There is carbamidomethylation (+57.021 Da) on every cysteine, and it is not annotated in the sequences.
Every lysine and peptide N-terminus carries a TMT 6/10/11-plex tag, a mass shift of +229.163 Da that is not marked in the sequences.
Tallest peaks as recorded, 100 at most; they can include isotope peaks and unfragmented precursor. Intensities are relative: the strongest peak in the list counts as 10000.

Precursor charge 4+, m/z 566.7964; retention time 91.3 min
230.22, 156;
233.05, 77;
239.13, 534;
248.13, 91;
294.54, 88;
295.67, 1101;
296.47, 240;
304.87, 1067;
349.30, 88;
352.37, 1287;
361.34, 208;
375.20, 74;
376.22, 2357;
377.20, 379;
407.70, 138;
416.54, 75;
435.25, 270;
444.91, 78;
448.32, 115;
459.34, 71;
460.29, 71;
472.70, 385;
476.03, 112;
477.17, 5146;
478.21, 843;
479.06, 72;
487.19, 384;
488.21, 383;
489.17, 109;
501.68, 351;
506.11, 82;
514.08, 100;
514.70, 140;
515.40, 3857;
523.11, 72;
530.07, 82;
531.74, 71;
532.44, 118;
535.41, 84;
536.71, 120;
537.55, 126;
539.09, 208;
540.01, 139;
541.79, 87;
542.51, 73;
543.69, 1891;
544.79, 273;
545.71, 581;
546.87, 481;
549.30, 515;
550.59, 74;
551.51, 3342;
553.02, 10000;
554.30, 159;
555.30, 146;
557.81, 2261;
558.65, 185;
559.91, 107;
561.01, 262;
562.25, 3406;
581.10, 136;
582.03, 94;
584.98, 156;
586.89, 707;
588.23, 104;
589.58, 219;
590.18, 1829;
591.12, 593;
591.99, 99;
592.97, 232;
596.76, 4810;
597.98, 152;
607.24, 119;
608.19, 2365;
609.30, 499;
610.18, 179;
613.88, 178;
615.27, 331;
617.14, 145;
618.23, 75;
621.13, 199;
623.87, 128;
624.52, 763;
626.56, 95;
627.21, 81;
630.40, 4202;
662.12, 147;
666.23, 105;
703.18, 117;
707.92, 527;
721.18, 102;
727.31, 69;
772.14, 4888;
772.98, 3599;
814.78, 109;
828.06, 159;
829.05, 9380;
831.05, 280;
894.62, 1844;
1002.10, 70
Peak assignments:
- 553.02: b11^3+
- 829.05: b11^2+
- 477.17: y2
- 772.14: b10^2+
- 596.76: b12^3+
- 630.40: b13^3+
- 515.40: b10^3+
- 562.25: precursor-18^4+
- 608.19: y3
- 376.22: y1
- 894.62: b12^2+
- 590.18: y3-18
- 304.87: y3^2+
- 478.21: y2 13C
- 591.12: y3-18 13C
- 239.13: y2^2+
- 707.92: b9^2+
- 609.30: y3 13C
- 377.20: y1 13C
- 435.25: b5^2+
- 592.97: y12^3+
- 361.34: y4^2+
Putative peptide: EEEHDRFLEEIMTK (confidence 99%)
Modified residues: only the fixed ones | Chemical formula: C93[13C]8H160N22[15N]2O32S | Error: +0.2 ppm | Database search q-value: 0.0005 | Species: Mus musculus | Measured neutral mass: 2263.156 Da

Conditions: Sample: Mus musculus. Protein digestion was performed with trypsin. Peptides were fragmented with CID. Low-resolution MS/MS; allow 0.5 m/z on fragment masses.